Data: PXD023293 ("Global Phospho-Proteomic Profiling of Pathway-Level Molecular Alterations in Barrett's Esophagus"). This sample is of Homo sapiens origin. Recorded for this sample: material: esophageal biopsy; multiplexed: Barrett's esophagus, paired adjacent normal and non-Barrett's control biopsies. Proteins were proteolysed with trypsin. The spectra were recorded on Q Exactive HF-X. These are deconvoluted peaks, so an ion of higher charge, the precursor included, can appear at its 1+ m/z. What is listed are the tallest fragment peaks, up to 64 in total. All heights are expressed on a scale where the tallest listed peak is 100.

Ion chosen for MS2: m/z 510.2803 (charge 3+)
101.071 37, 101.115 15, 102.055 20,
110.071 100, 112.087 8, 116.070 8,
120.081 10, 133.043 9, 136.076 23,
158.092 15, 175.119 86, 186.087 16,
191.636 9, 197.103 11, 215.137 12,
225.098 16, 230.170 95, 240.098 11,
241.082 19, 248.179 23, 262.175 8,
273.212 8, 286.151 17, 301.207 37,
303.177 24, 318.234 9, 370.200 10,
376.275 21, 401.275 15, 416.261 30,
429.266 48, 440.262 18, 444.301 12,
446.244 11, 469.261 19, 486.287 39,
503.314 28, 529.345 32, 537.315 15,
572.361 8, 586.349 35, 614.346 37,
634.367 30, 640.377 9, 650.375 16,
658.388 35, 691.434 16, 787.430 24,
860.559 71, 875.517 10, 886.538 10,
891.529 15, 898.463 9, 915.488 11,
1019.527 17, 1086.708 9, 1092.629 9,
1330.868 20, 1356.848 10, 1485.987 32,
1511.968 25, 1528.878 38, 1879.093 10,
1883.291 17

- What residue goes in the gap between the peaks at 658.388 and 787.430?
  A difference of 129.042 is observed; it matches glutamate (E), residue mass 129.043.

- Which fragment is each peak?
  230.17 → tag ion
175.12 → y1
429.27 → b2
486.29 → b3
301.21 → b1
614.35 → b4
101.07 → immonium Q
658.39 → y5
586.35 → a4
529.35 → y4
416.26 → y3
303.18 → y2
787.43 → y6
102.06 → immonium E
469.26 → b3-NH3
286.15 → y2-NH3
158.09 → y1-NH3
401.28 → a2
915.49 → y7
640.38 → y5-H2O
898.46 → y7-NH3
112.09 → immonium R-NH3
273.21 → a1

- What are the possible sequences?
  [+229.1629]-AQGQQEELLQR - 99%

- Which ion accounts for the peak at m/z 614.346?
  The signal at m/z 614.346 corresponds to b4, namely the first 4 residues (AQGQ), charge 1+.